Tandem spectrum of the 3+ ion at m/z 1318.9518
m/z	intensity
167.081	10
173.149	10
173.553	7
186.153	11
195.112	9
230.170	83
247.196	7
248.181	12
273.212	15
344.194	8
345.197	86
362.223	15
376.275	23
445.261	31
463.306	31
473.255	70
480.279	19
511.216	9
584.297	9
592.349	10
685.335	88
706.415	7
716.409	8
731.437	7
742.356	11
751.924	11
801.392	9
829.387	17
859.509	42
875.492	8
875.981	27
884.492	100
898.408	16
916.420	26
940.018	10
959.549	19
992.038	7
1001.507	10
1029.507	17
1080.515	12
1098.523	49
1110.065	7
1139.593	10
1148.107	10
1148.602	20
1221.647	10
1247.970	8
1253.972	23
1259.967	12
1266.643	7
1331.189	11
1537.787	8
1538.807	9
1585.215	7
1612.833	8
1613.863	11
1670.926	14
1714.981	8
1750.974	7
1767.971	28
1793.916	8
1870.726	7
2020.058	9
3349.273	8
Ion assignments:
y15++	884.492
b4	685.335
b1	345.197
cleaved tag	230.170
b2	473.255
b9-H3PO4	1098.523
y6	859.509
y2	463.306
a2	445.261
y15	1767.971
y15-NH3++	875.981
b7	916.420
y1	376.275
y20++	1148.602
b6	829.387
b8	1029.507
b7-H2O	898.408
y14	1670.926
y24-H3PO4++	1331.189
y12++	751.924
b5	742.356
y20-H2O++	1139.593
y3	592.349
a8	1001.507
a6	801.392
int. PP	195.112
y11++	716.409
y15-H2O++	875.492
y17++	992.038
Plausible peptides:
1. [+229.1629]-DQPDGSSLS[+79.9663]PAQS[+79.9663]PSQ[+0.9840]SQPPAASSLREPGLESK[+229.1629] (prob. 0.45)
2. [+229.1629]-DQPDGSSLS[+79.9663]PAQS[+79.9663]PSQSQPPAASSLREPGLESK[+229.1629] via the M+1 peak (prob. 0.25)
3. [+229.1629]-DQPDGSSLS[+79.9663]PAQ[+0.9840]S[+79.9663]PSQSQPPAASSLREPGLESK[+229.1629] (prob. 0.10)
4. another sequence or form (prob. 0.20)
Source protein: Myosin phosphatase Rho-interacting protein (MPRIP, Q6WCQ1)
Measured neutral mass: 3953.834 Da

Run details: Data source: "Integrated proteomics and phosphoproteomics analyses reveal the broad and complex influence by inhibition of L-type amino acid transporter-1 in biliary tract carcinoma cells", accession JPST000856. The sample comes from Homo sapiens. The proteins underwent trypsin digestion. The peptides were measured on Q Exactive.